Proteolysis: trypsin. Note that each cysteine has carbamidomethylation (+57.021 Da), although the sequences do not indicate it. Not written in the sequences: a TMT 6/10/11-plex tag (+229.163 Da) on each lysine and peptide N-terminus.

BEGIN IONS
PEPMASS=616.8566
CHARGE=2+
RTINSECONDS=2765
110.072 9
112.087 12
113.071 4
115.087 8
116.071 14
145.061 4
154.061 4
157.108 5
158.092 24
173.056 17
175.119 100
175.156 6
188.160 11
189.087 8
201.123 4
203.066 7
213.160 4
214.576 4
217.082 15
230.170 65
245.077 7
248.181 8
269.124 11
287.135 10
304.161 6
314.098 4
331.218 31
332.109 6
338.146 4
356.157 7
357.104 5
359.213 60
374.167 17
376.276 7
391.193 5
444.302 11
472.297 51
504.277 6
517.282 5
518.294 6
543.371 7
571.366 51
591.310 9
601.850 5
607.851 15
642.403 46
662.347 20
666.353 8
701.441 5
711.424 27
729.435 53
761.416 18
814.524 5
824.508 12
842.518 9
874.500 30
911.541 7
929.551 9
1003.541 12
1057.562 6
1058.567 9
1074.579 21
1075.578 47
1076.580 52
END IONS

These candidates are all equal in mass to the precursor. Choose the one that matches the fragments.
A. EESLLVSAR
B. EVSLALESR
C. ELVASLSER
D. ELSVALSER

Which one? C, ELVASLSER.

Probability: 0.99
Peak annotations: imm(R-NH3) (112.087) | y1-H2O (157.108) | y1-NH3 (158.092) | y1 (175.119) | SE-CO internal (189.087) | SL internal (201.123) | LV internal (213.160) | SE internal (217.082) | whole tag (230.170) | y2-NH3 (287.135) | y2 (304.161) | a1 (331.218) | b1 (359.213) | y3-NH3 (374.167) | y3 (391.193) | a2 (444.302) | b2 (472.297) | y4 (504.277) | a3 (543.371) | b3 (571.366) | y5 (591.310) | p-H2O^2+ (607.851) | b4 (642.403) | y6 (662.347) | a5 (701.441) | b5-H2O (711.424) | b5 (729.435) | y7 (761.416) | a6 (814.524) | b6-H2O (824.508) | b6 (842.518) | y8 (874.500) | b7-H2O (911.541) | b7 (929.551)